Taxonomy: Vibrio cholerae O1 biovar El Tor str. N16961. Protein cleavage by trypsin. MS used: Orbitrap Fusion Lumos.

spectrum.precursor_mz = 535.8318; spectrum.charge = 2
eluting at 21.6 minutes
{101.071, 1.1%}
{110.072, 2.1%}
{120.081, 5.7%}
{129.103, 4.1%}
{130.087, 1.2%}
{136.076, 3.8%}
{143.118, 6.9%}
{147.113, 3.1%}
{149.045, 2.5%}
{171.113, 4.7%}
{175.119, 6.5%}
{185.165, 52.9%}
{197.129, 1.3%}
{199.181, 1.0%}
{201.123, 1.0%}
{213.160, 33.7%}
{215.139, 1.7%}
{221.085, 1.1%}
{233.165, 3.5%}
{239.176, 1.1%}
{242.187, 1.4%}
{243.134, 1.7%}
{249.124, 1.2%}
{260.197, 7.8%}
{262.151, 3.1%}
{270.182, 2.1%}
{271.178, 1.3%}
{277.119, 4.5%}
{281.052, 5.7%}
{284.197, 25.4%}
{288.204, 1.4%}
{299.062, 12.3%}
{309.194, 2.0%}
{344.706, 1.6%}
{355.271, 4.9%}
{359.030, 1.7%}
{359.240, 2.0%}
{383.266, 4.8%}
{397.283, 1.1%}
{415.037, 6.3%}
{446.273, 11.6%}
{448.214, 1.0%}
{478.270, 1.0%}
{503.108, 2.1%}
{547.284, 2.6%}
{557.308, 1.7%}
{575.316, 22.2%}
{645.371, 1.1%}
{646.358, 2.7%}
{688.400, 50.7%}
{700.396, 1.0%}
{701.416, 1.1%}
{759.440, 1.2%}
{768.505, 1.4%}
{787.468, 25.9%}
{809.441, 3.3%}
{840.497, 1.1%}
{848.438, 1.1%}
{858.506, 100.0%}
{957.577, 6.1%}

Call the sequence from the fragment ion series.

Since the precursor at m/z 535.8318 has charge 2+, its neutral mass is 1069.649 Da.

Start at 19.018 (water plus a proton) and follow the y series from the C-terminus:
y1 175.119: +156.101 = R
y2 288.204: +113.085 = L/I
y3 359.240: +71.036 = A
y4 446.273: +87.033 = S
y5 575.316: +129.043 = E
y6 688.400: +113.084 = L/I
y7 787.468: +99.068 = V
y8 858.506: +71.038 = A
y9 957.577: +99.071 = V
What remains between the final y ion and the whole peptide (MH+)? 113.08 = L/I

b series from the N-terminal end, starting value H+ (1.007):
b2 213.160: +212.153 = maybe L/I + V; order not shown
b3 284.197: +71.037 = A
b4 383.266: +99.069 = V

matched_peptide = LVAVIESALR; calculated_mass = 1069.650 Da. The ladders do not distinguish L from I.

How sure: 99%
Ion assignments: 143.118 internal VA-CO, 171.113 internal VA, 175.119 y1, 185.165 a2, 213.160 b2, 215.139 internal IE-CO, 243.134 internal IE, 270.182 internal VAV, 271.178 y2-NH3, 284.197 b3, 288.204 y2, 344.706 y6²⁺, 355.271 a4, 359.240 y3, 383.266 b4, 446.273 y4, 557.308 y5-H2O, 575.316 y5, 688.400 y6, 787.468 y7, 840.497 y8-H2O, 858.506 y8, 957.577 y9